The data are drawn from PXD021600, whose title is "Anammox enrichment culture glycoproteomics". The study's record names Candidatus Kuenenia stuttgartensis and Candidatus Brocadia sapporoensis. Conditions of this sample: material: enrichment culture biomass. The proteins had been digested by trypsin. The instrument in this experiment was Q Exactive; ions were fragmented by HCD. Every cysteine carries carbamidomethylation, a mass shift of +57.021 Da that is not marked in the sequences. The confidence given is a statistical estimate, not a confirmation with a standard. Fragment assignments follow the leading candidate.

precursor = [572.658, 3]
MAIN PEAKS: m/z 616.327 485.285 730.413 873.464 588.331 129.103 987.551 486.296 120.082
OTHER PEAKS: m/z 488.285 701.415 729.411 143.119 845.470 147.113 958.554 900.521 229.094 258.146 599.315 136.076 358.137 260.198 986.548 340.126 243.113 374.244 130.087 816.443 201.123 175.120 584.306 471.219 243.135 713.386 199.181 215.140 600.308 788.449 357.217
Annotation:
147.113  y1 +K
260.198  y2 +L
374.244  y3 +N
488.285  y4 +N
730.413  y6 +LE
900.521  y8 +GI
987.551  y9 +S
485.285  b4
616.327  b5 +M
729.411  b6 +L
816.443  b7 +S
873.464  b8 +G
986.548  b9 +I
129.103  y1-H2O
130.087  y1-NH3
357.217  y3-NH3
599.315  y5-H2O
713.386  y6-NH3
588.331  a5
701.415  a6
788.449  a7
845.470  a8
958.554  a9
201.123  internal-LS
215.140  internal-LT
229.094  internal-NN
243.135  internal-LE
258.146  internal-LSG
340.126  internal-ENN-H2O
358.137  internal-ENN
471.219  internal-LENN
Best hit: RLTNMLSGILENNLK (firm)
Modified residues: none | Chemical formula: C73H130N22O23S | Theoretical neutral mass: 1714.9400 Da | Matched intensity: 85% | Backbone bonds with an ion: 10 of 14 | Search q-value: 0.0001 | Measured neutral mass: 1714.952 Da